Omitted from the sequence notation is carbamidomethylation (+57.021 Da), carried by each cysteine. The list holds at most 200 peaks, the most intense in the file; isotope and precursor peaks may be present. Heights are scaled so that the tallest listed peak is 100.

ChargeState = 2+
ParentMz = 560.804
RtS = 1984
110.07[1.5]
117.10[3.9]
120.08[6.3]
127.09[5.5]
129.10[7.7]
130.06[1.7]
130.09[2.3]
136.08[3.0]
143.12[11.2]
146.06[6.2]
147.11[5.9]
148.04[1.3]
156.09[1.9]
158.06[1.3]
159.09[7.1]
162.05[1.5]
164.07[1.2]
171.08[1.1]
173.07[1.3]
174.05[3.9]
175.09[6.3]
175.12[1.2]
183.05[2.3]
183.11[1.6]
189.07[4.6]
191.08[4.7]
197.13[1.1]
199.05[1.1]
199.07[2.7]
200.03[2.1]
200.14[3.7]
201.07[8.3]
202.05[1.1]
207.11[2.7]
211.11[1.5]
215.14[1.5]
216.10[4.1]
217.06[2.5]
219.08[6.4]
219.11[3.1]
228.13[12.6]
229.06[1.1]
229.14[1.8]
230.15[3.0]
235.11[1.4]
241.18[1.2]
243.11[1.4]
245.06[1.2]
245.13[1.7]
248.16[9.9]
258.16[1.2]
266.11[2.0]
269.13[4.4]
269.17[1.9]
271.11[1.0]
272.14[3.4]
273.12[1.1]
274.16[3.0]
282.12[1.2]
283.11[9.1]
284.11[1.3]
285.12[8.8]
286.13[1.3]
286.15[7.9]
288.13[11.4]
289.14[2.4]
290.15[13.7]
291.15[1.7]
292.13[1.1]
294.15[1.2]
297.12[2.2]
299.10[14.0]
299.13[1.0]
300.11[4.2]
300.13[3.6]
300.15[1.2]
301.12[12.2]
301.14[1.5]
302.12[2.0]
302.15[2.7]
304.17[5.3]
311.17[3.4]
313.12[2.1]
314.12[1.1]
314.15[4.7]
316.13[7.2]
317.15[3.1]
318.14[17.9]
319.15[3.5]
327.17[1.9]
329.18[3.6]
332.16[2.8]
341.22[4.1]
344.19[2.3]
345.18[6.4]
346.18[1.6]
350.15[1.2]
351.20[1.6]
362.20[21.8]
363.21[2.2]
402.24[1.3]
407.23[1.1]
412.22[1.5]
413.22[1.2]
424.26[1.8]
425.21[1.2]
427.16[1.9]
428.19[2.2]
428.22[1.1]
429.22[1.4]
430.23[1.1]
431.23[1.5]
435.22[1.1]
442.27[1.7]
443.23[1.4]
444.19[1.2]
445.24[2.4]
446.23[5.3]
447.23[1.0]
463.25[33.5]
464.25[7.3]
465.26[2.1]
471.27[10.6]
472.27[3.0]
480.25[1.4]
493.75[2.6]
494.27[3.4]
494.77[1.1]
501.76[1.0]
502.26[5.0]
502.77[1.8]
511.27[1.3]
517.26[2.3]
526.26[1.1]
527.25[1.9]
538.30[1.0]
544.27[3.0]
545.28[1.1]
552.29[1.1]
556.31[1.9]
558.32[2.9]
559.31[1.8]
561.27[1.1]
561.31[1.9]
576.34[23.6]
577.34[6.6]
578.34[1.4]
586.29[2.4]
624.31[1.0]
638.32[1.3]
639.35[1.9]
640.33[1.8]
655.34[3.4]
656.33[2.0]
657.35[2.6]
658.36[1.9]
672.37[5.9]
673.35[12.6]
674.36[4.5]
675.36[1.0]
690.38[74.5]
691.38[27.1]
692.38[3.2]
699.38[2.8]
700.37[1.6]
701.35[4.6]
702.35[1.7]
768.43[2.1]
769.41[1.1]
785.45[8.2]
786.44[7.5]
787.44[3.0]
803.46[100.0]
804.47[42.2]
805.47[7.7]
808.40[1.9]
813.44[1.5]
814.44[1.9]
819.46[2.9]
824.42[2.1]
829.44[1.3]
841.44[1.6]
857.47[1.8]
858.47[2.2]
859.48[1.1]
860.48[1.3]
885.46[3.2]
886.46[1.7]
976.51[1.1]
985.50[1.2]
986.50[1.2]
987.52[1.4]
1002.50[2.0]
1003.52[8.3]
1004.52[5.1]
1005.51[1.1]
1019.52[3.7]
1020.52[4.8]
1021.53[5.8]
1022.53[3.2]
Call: VW(diox)INLTNTK
How sure: probable, 90%
PTMs: dioxidation on W2; Formula: C50H81N13O16; Backbone bonds with an ion: 8 of 8; Source protein: T9SS type A sorting domain-containing protein (Fjoh_3108, A5FF99); Neutral mass: 1119.593 Da
Marked peaks: 129.10 (y1-H2O) | 130.09 (y1-NH3) | 147.11 (y1) | 159.09 (imm W) | 197.13 (int(LT-H2O)) | 200.14 (int(IN-CO)) | 215.14 (int(LT)) | 216.10 (int(TN)) | 228.13 (int(IN)) | 229.14 (int(IN) isotope) | 230.15 (y2-H2O) | 248.16 (y2) | 290.15 (a2) | 291.15 (a2 isotope) | 299.13 (int(TNT-H2O)) | 300.13 (b2-H2O) | 301.14 (b2-H2O isotope) | 304.17 (int(W(diox)I-CO)) | 311.17 (int(NLT-H2O)) | 317.15 (int(TNT)) | 318.14 (b2) | 319.15 (b2 isotope) | 329.18 (int(NLT)) | 332.16 (int(W(diox)I)) | 341.22 (int(INL)) | 344.19 (y3-H2O) | 345.18 (y3-NH3) | 346.18 (y3-NH3 isotope) | 362.20 (y3) | 363.21 (y3 isotope) | 402.24 (y7++) | 430.23 (int(LTNT)) | 431.23 (b3) | 442.27 (int(INLT)) | 443.23 (int(NLTN)) | 445.24 (y4-H2O) | 446.23 (y4-NH3) | 447.23 (y4-NH3 isotope) | 463.25 (y4) | 464.25 (y4 isotope) | 465.26 (y4 2nd isotope) | 502.26 (y8-H2O++) | 502.77 (y8-H2O++ isotope) | 511.27 (y8++) | 552.29 (precursor-NH3++) | 558.32 (y5-H2O) | 576.34 (y5) | 577.34 (y5 isotope) | 578.34 (y5 2nd isotope) | 672.37 (y6-H2O) | 673.35 (y6-NH3) | 674.36 (y6-NH3 isotope) | 675.36 (y6-NH3 2nd isotope) | 690.38 (y6) | 691.38 (y6 isotope) | 692.38 (y6 2nd isotope) | 785.45 (y7-H2O) | 786.44 (y7-NH3) | 787.44 (y7-NH3 isotope) | 803.46 (y7) | 804.47 (y7 isotope) | 805.47 (y7 2nd isotope) | 1003.52 (y8-H2O) | 1004.52 (y8-H2O isotope) | 1021.53 (y8) | 1022.53 (y8 isotope)

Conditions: This one is from Flavobacterium johnsoniae UW101. Recorded for this sample: strain: UW101; extract: SDS-PAGE gel bands, trypsin digest. Proteins were cut into peptides with trypsin. Spectra from Orbitrap Fusion Lumos.